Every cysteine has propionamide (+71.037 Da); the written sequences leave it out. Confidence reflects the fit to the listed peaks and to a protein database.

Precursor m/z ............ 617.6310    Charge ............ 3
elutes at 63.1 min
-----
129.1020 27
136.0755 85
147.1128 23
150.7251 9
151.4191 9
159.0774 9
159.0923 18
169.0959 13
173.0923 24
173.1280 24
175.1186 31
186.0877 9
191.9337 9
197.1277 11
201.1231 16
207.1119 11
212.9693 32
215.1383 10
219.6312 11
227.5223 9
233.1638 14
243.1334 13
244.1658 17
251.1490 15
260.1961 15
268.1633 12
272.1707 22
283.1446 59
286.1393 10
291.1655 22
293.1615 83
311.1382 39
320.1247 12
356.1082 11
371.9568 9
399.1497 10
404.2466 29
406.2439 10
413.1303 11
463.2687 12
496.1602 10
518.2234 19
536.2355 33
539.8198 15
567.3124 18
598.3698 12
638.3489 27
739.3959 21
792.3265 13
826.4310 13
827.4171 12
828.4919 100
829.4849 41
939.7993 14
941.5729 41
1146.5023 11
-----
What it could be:
#1 YFLEDTAANSTAYLGSK - 99%
Chemical formula: C83H123N19O29; Mass error: -1.2 ppm; Intensity explained: 30%; Bond coverage: 8 of 16; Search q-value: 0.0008; Observed mass: 1849.871 Da
Assignments:
136.0755 → imm. Y
283.1446 → a2
311.1382 → b2
404.2466 → y4
129.1020 → y1-H2O
638.3489 → y6
147.1128 → y1
291.1655 → y3
739.3959 → y7
567.3124 → y5
826.4310 → y8

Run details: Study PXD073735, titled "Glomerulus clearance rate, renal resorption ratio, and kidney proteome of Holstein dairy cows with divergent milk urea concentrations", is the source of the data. Derived from Bos taurus. Experimental condition: strain: German Holstein; material: kidney cortex and medulla; medium: total mixed ration, 15% crude protein. Proteolytic enzyme: trypsin. These spectra were measured on Q Exactive HF.